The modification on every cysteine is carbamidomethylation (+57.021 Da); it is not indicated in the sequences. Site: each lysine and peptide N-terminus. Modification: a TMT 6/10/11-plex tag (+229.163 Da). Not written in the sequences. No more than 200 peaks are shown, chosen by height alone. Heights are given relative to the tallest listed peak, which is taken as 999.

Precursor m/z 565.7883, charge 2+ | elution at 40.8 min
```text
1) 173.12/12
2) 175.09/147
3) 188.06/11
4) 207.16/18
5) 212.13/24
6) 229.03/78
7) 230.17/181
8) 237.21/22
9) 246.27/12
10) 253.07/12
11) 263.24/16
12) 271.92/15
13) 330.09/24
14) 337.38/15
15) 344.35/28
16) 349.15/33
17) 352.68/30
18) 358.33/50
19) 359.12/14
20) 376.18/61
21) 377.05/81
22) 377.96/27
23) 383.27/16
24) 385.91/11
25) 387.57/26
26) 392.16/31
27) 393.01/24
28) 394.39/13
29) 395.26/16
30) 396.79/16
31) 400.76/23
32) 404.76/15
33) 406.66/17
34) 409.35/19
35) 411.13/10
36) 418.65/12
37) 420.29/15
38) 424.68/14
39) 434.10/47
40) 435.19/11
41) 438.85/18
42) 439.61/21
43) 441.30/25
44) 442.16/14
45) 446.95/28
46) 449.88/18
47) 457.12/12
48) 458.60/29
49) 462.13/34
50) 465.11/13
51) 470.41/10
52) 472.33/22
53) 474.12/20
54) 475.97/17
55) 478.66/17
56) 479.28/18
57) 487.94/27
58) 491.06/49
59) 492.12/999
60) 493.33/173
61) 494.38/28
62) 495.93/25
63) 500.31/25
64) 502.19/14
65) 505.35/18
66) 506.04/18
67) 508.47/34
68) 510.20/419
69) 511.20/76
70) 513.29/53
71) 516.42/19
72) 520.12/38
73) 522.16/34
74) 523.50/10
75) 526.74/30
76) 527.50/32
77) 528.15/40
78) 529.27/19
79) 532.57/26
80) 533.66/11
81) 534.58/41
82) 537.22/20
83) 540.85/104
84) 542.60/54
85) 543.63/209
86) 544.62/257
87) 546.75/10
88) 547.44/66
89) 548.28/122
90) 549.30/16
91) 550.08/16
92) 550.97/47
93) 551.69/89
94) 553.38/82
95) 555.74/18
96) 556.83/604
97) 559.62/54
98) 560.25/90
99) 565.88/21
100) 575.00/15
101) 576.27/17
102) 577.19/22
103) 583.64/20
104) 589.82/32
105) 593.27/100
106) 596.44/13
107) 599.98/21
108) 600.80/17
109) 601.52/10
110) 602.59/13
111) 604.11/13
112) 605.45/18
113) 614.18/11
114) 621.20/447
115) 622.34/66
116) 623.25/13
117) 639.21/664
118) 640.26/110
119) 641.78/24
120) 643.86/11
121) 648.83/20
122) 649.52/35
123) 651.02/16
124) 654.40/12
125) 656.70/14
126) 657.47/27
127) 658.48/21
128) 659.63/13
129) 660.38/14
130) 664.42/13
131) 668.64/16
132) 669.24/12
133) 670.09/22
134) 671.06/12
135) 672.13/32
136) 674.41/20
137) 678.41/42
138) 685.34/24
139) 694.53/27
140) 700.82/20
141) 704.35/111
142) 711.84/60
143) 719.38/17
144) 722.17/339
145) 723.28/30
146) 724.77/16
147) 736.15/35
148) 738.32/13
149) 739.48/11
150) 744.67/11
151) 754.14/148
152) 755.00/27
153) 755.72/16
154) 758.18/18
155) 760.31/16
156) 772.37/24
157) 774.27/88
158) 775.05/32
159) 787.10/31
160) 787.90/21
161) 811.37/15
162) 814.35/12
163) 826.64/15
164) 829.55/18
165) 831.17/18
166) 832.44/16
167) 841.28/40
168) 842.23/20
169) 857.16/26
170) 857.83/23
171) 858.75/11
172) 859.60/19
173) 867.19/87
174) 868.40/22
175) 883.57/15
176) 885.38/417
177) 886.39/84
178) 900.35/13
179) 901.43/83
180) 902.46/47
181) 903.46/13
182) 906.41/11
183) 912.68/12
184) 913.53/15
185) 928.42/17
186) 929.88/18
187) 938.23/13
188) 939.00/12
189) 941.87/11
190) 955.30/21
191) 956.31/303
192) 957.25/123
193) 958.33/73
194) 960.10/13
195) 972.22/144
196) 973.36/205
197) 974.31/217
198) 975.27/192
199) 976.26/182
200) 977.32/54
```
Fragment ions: 175.09 y1 | 510.20 y4 | 639.21 y5 | 754.14 y6 | 377.05 b1 | 492.12 b2 | 621.20 b3 | 722.17 b4 | 885.38 b5 | 956.31 b6 | 229.03 y2-NH3 | 704.35 b4-H2O | 867.19 b5-H2O | 349.15 a1 | 593.27 a3 | 556.83 p-H2O++ | 377.96 b1 13C | 511.20 y4 13C | 622.34 b3 13C | 640.26 y5 13C | 723.28 b4 13C | 755.00 y6 13C | 886.39 b5 13C | 957.25 b6 13C
ID: FDETYAR [0.99]
PTMs: only the fixed ones | Theoretical neutral mass: 1129.5607 Da | Error: +1.2 ppm | Matched intensity: 48% | From protein: Ectonucleoside triphosphate diphosphohydrolase 3 (Entpd3, Q8BFW6) | Protein positions: 413-419 | Neutral mass: 1129.562 Da

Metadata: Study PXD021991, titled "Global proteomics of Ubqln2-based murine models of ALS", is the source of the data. The study's record names Homo sapiens and Mus musculus. Conditions of this sample: material: hippocampus; tmt channels: Ubqln2 knockout and wild type littermates mixed; method: TMT10-plex SPS-MS3, Orbitrap Fusion; fraction: 11. Protease used: trypsin. The method of fragmentation was CID. Low-resolution MS/MS; allow 0.5 m/z on fragment masses.